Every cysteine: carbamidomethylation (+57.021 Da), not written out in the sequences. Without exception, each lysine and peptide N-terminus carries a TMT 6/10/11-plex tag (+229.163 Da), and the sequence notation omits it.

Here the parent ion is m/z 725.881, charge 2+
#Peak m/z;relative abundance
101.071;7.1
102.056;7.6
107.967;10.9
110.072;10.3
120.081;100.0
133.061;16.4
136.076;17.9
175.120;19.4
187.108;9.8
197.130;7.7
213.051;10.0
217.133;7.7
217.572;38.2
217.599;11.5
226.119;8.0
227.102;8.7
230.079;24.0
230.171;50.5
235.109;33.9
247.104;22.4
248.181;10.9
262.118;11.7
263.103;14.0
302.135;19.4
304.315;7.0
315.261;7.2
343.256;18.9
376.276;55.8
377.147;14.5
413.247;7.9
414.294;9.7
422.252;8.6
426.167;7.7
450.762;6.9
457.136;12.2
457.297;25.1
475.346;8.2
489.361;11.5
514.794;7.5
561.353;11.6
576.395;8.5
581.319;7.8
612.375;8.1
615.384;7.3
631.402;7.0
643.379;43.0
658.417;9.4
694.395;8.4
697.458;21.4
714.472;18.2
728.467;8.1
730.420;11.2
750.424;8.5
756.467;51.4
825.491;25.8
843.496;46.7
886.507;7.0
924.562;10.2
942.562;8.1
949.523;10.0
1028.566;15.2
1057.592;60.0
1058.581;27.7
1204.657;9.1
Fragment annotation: Imm-F at 120.081 | y1 at 133.061 | internal SV at 187.108 | y2-NH3 at 230.079 | intact tag at 230.171 | internal DF-CO at 235.109 | y2 at 247.104 | internal FN at 262.118 | internal DF at 263.103 | internal SVD at 302.135 | a1 at 315.261 | b1 at 343.256 | y3-NH3 at 377.147 | b2 at 457.297 | a3 at 615.384 | b3 at 643.379 | a4 at 728.467 | b4 at 756.467 | b5-H2O at 825.491 | b5 at 843.496 | b6 at 942.562 | b7 at 1057.592 | b8 at 1204.657
Sequence: LNWLSVDFNN, 0.99
Elemental formula: C64[13C]4H100N15[15N]O19 | Calculated monoisotopic mass: 1449.7455 Da | Explained intensity: 55% | Backbone bonds with an ion: 9 of 9 | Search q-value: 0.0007 | Specificity: one end was not made by the enzyme

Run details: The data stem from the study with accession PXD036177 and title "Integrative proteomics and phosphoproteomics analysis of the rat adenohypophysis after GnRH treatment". Sample: Rattus norvegicus. Recorded for this sample: material: adenohypophysis; multiplexed conditions: negative control and GnRH (gonadorelin) treated. The protein sample was treated with trypsin for digestion. Precursors were fragmented using HCD; instrument: Q Exactive HF.